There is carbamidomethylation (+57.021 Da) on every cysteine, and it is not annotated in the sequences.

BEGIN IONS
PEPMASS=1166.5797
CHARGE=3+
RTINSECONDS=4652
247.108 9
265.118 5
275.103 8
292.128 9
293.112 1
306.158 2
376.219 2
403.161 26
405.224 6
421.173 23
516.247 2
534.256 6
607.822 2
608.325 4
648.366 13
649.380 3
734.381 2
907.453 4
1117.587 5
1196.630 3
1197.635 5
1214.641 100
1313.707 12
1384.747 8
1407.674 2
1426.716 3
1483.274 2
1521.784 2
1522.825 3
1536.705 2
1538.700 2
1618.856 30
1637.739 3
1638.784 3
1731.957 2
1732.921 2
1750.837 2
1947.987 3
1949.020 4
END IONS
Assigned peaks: 648.366 y6 | 907.453 y9 +SGD | 1117.587 y11 +PL | 1214.641 y12 +P | 607.822 y12++ | 1313.707 y13 +V | 1384.747 y14 +A | 1521.784 y15 +H | 1618.856 y16 +P | 1731.957 y17 +L | 293.112 b2 +EY | 421.173 b3 +Q | 534.256 b4 +I | 1637.739 b14 | 1196.630 y12-H2O | 275.103 b2-H2O | 403.161 b3-H2O | 516.247 b4-H2O | 265.118 a2 | 292.128 YQ internal | 306.158 PHA internal | 405.224 PHAV internal
Peptide matches:
1. EYQILTECAQSNISELPHAVPPLSGDVVTSSR [90%]
PTMs: only the fixed ones; Calculated mass: 3496.7144 Da; Error: +0.8 ppm; Explained intensity: 84%; Cleavages seen: 13 of 31

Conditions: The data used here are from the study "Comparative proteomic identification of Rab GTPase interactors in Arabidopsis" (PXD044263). The origin of the sample is Arabidopsis thaliana. Proteolytic enzyme: trypsin. Which instrument? Q Exactive.